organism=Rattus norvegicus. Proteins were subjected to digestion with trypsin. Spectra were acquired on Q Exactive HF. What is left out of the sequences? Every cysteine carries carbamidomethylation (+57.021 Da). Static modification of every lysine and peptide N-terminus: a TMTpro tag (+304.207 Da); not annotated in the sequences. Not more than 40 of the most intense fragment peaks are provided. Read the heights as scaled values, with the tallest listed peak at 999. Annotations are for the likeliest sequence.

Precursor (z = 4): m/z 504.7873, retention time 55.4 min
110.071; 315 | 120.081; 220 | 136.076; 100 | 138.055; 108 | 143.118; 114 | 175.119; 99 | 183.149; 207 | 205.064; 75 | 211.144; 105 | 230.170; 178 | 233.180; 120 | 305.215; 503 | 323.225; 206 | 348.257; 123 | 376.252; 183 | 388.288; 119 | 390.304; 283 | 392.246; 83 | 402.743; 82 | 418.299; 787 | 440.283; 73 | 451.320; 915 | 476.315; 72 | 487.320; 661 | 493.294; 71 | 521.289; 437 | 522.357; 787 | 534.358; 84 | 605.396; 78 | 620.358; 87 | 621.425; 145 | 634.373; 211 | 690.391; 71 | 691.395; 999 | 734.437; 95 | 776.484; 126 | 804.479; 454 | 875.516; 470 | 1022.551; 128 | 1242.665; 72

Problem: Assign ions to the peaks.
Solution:
| m/z | ion |
|---|---|
| 451.320 | y1 |
| 522.357 | y2 |
| 621.425 | y3 |
| 392.246 | b1 |
| 521.289 | b2 |
| 634.373 | b3 |
| 691.395 | b4 |
| 804.479 | b5 |
| 875.516 | b6 |
| 1022.551 | b7 |
| 776.484 | y5-NH3 |
| 493.294 | a2 |
| 205.064 | internal M[+15.9949]G |
| 305.215 | intact tag |

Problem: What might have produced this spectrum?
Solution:
  SEIGIAM[+15.9949]GSGTAVAK | firm

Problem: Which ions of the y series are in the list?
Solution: y1, y2 and y3.